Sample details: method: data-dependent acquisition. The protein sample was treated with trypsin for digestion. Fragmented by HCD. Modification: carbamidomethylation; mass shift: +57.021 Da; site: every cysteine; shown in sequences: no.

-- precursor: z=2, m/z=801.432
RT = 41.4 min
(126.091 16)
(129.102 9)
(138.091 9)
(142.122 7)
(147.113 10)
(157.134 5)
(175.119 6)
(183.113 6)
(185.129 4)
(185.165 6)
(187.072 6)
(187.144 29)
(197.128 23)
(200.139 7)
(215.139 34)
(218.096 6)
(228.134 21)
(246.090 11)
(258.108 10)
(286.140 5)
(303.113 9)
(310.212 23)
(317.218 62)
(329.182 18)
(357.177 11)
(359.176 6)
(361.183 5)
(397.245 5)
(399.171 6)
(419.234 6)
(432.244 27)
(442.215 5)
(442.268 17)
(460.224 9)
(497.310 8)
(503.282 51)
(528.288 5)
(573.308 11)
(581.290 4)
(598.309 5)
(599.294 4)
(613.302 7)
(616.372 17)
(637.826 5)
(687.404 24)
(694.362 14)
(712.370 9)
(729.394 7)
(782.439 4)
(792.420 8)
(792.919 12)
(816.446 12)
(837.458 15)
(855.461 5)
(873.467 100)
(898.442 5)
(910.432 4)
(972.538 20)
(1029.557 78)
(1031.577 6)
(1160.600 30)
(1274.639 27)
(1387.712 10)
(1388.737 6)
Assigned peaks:
147.113	y1
317.218	y2
432.244	y3
503.282	y4
616.372	y5
687.404	y6
816.446	y7
873.467	y8
972.538	y9
1029.557	y10
1160.600	y11
1274.639	y12
637.826	y12++
1387.712	y13
694.362	y13++
215.139	b2
442.268	b4
573.308	b5
729.394	b7
129.102	y1-H2O
855.461	y8-H2O
197.128	b2-H2O
310.212	b3-H2O
613.302	b6-NH3
712.370	b7-NH3
898.442	b9-NH3
187.144	a2
792.420	p-H2O++
792.919	p-NH3++
157.134	int AI-CO
185.129	int AI
187.072	int GE
200.139	int LN-CO
218.096	int NM-CO
228.134	int LN
246.090	int NM
258.108	int GEA
286.140	int DK(+42.01)
303.113	int NMG
329.182	int TLN
357.177	int ADK(+42.01)
359.176	int LNM
460.224	int TLNM
126.091	imm(K(ac)-NH3)
First choice: ITLNMGVGEAIADK(+42.01)K (strong, 90%)
Mods: acetylation on K14
Theoretical neutral mass: 1600.8494 Da
Share of listed intensity explained: 87%
Precursor neutral mass: 1600.849 Da